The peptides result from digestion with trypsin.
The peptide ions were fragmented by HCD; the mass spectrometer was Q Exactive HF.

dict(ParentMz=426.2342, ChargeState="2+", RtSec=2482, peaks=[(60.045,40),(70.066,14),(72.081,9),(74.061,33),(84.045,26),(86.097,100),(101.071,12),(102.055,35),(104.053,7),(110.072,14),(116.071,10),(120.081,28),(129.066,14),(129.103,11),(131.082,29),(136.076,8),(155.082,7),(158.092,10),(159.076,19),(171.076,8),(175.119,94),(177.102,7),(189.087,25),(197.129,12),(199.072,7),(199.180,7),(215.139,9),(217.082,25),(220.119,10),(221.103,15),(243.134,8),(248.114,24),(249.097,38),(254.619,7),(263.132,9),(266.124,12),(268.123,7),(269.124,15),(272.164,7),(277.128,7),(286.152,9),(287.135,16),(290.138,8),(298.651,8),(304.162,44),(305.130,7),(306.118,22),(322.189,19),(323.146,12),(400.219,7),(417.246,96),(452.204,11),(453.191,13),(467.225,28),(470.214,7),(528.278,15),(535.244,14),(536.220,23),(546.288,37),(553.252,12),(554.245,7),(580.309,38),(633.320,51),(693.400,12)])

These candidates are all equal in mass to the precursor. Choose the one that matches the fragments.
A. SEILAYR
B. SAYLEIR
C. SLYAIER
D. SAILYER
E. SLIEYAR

D: SAILYER. Number of matched b and y ions: 2 for A, 4 for B, 3 for C, 7 for D and 1 for E.

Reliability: very likely, 95%
Identified fragments: 175.12 y1; 304.16 y2; 467.23 y3; 580.31 y4; 693.40 y5; 159.08 b2; 272.16 b3; 158.09 y1-NH3; 286.15 y2-H2O; 287.14 y2-NH3; 60.05 a1; 131.08 a2; 84.05 imm. E-H2O; 86.10 imm. L/I; 102.06 imm. E; 136.08 imm. Y